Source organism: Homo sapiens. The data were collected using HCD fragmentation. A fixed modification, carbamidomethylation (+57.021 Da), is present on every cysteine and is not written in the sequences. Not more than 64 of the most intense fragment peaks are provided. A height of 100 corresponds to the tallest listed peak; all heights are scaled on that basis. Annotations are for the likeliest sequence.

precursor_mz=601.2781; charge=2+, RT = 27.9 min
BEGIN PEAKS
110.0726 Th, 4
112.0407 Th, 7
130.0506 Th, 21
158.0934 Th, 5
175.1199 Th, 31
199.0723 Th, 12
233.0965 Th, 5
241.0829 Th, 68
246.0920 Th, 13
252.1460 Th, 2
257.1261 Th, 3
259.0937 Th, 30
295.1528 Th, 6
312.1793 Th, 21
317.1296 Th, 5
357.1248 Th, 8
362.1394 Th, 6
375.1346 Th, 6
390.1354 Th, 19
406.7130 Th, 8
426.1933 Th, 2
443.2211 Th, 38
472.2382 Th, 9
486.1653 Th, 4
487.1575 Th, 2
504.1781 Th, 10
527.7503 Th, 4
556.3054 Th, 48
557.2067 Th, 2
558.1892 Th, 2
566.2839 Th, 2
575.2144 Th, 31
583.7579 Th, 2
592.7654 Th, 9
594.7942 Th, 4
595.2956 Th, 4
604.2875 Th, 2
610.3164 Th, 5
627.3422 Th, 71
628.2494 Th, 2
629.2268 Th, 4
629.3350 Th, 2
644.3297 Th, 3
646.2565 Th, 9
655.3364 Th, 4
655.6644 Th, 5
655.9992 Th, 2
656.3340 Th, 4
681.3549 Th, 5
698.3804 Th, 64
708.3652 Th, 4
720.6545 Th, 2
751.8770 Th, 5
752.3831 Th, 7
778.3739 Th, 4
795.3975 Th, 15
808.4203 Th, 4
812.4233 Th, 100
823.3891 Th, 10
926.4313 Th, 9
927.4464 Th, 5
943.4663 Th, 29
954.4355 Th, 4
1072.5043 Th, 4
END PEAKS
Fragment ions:
imm(H): 110.0726
b1: 130.0506
y1-NH3: 158.0934
y1: 175.1199
b2-H2O: 241.0829
int(MN): 246.0920
int(NAA): 257.1261
b2: 259.0937
y2-NH3: 295.1528
y2: 312.1793
int(MNA): 317.1296
int(EMN-H2O): 357.1248
a3: 362.1394
int(EMN): 375.1346
b3: 390.1354
y7(2+): 406.7130
y3-NH3: 426.1933
y3: 443.2211
y8(2+): 472.2382
b4-H2O: 486.1653
b4: 504.1781
y9-H2O(2+): 527.7503
y4: 556.3054
b5-H2O: 557.2067
b5-NH3: 558.1892
b5: 575.2144
p-NH3(2+): 592.7654
y5-NH3: 610.3164
y5: 627.3422
b6-H2O: 628.2494
b6-NH3: 629.2268
b6: 646.2565
y6-NH3: 681.3549
y6: 698.3804
y7-NH3: 795.3975
y7: 812.4233
y8-NH3: 926.4313
y8: 943.4663
y9: 1072.5043
First choice: [+42.0106]-SEMNAALMHR, 0.99
Molecular formula: C48H80N16O16S2
Precursor error: +3.1 ppm
Residues whose order the peaks leave open: none